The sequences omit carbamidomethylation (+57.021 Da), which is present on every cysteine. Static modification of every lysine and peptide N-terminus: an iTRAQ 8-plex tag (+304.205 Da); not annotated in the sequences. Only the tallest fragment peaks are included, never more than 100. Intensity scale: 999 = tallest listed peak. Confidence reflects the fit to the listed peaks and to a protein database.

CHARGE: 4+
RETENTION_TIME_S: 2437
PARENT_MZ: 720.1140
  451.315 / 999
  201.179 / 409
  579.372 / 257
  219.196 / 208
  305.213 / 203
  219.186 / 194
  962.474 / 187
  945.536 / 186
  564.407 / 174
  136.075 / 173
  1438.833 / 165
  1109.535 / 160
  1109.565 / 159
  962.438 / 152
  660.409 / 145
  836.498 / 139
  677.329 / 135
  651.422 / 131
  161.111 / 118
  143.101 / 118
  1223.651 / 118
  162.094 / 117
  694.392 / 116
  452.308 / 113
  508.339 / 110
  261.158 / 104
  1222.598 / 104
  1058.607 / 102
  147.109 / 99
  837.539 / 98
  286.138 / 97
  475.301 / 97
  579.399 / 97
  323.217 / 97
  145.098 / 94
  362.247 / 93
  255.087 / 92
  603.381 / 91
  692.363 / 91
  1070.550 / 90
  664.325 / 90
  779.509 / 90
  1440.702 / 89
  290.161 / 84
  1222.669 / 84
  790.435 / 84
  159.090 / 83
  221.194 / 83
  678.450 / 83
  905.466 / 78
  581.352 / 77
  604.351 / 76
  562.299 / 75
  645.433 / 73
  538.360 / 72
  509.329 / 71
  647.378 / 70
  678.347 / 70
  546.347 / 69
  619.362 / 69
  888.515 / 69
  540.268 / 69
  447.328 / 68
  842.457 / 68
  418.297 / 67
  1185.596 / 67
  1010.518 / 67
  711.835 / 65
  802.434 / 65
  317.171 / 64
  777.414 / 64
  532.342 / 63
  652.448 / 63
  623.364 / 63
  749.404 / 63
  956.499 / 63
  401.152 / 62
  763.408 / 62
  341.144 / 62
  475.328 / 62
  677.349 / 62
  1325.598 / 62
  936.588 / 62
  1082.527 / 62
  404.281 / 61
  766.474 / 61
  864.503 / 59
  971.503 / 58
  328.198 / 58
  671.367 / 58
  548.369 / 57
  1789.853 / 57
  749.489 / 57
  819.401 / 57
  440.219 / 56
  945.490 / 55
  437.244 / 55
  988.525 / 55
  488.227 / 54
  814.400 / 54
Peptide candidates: {"GLAGGLN(+0.98)GLN(+0.98)TSSMIDGGDFDGAK": "about even, 55%", "GLAGGLN(+0.98)GLNTSSMIDGGDFDGAK via the M+1 peak": "less likely, 35%"}
Annotated peaks, assuming the first:
  305.213 whole tag
  447.328 a2
  451.315 y1
  546.347 b3
  579.372 y3
  603.381 b4
  660.409 b5
  694.392 y4
  888.515 b7
  945.536 b8
  956.499 y6
  1058.607 b9
  1070.550 y8
  1109.535 y19(2+)

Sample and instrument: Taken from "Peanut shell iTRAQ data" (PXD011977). Source organism: Arachis hypogaea. Sample details: run type: fraction series; material: shell; extract: high-pH reversed-phase peptide fraction; itraq channels: mixed treatment conditions. Peptides were produced with trypsin as the protease. Analysis was carried out on TripleTOF 5600.